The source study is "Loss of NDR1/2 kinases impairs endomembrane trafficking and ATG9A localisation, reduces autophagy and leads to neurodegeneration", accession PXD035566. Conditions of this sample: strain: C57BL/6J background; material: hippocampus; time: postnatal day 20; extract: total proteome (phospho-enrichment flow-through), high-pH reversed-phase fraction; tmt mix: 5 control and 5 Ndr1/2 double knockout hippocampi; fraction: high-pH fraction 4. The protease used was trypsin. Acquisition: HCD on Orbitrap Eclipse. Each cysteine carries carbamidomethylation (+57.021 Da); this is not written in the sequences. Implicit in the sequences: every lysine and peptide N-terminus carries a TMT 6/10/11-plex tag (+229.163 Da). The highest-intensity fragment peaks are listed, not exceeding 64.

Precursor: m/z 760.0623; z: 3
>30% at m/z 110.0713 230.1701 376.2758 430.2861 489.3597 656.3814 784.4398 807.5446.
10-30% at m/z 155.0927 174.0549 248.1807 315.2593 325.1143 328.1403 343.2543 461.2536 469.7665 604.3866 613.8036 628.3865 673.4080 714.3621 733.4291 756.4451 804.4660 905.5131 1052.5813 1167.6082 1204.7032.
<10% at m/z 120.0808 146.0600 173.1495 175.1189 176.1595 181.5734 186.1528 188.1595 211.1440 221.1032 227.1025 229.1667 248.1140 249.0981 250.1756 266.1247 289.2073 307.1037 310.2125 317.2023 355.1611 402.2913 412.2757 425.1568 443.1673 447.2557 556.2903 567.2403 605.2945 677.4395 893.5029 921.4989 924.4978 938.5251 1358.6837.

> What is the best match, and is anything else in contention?
1. ISPEQHW[+3.9949]DFTAEDLK | 0.90

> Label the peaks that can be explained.
110.0713 immonium H, 120.0808 immonium F, 227.1025 int. PE, 230.1701 cleaved tag, 266.1247 int. QH, 315.2593 a1, 328.1403 int. HW[+3.9949], 343.2543 b1, 355.1611 int. PEQ, 376.2758 y1, 402.2913 a2, 412.2757 b2-H2O, 430.2861 b2, 443.1673 int. HW[+3.9949]D, 461.2536 b6²⁺, 489.3597 y2, 556.2903 b7²⁺, 604.3866 y3, 605.2945 b8-NH3²⁺, 613.8036 b8²⁺, 628.3865 a4, 656.3814 b4, 733.4291 y4, 756.4451 a5, 784.4398 b5, 804.4660 y5, 893.5029 a6, 905.5131 y6, 921.4989 b6, 1052.5813 y7, 1167.6082 y8